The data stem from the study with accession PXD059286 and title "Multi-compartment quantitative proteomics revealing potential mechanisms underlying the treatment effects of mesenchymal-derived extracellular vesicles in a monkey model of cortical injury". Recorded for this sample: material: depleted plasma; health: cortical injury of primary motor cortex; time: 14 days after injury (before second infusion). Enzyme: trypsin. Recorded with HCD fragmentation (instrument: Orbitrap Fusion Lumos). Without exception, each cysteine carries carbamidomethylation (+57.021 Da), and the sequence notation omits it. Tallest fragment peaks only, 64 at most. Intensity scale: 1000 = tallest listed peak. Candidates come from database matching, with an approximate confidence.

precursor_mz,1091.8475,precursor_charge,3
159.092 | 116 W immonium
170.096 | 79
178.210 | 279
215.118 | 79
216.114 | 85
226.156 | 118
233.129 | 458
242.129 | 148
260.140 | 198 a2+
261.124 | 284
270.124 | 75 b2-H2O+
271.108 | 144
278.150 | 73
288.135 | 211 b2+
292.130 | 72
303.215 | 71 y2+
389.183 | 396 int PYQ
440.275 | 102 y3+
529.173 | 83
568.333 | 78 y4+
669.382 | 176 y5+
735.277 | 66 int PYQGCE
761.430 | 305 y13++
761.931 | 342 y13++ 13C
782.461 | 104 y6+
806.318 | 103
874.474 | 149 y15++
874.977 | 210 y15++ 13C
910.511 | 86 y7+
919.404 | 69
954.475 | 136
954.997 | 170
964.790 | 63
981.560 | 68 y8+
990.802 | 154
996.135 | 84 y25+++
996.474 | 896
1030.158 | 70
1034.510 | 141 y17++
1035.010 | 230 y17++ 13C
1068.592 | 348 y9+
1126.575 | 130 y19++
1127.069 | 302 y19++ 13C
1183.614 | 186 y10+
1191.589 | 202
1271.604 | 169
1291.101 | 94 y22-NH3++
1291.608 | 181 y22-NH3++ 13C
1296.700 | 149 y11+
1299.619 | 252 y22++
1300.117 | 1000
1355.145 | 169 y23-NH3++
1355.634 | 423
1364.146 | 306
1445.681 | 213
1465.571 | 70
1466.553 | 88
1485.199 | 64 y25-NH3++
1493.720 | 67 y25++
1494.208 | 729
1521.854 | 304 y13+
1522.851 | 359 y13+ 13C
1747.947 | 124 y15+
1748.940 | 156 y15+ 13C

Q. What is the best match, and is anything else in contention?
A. WTPYQGCEALCCPEPKLDSAQITQHRK
How sure: 0.99